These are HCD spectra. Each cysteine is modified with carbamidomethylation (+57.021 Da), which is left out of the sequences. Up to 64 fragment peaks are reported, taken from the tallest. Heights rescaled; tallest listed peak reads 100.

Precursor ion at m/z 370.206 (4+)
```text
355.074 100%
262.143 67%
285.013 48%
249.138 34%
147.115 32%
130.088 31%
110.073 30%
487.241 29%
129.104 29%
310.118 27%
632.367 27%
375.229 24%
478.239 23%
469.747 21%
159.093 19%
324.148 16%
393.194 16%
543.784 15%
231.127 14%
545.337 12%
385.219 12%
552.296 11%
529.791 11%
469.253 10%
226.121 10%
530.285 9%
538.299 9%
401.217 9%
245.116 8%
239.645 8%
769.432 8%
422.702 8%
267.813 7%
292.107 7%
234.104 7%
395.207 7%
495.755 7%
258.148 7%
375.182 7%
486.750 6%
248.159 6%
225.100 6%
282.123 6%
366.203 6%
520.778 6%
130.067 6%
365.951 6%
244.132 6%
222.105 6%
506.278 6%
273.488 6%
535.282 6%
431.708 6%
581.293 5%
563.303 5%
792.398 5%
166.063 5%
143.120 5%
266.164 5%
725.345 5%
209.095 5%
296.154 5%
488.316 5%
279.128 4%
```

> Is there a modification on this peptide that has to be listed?
No, none.

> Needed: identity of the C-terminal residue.
It is lysine (K).

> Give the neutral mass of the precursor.
1476.795 Da, calculated as (m/z − 1.00728) × 4.

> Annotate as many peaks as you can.
262.143 y2+, 249.138 b2-NH3+, 147.115 y1+, 130.088 y1-NH3+, 110.073 imm H, 487.241 b9-NH3++, 129.104 y1-H2O+, 632.367 y6+, 375.229 y3+, 469.747 y8-NH3++, 159.093 imm W, 324.148 internal WH, 393.194 b4-NH3+, 543.784 b10-NH3++, 545.337 y5+, 385.219 y7++, 552.296 b10++, 469.253 y8-H2O++, 245.116 y2-NH3+, 769.432 y7+, 395.207 internal HSGL, 495.755 b9++, 258.148 internal SGL, 486.750 b9-H2O++, 225.100 internal HS, 282.123 internal HSG, 366.203 p-NH3++++ M+1, 365.951 p-NH3++++, 244.132 y2-H2O+, 506.278 b5-NH3+, 266.164 b2+, 296.154 internal WH-CO, 488.316 y4+

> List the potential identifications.
KHSGLWHSGLIDK
Chance of being right: 99%

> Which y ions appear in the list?
y1, y2, y3, y4, y5, y6 and y7.

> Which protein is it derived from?
Torsin-1B (TOR1B, O14657), residues 255 to 267.

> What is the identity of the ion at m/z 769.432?
The peak at m/z 769.432 belongs to y7+, i.e. the last 7 residues (HSGLIDK), charge 1+.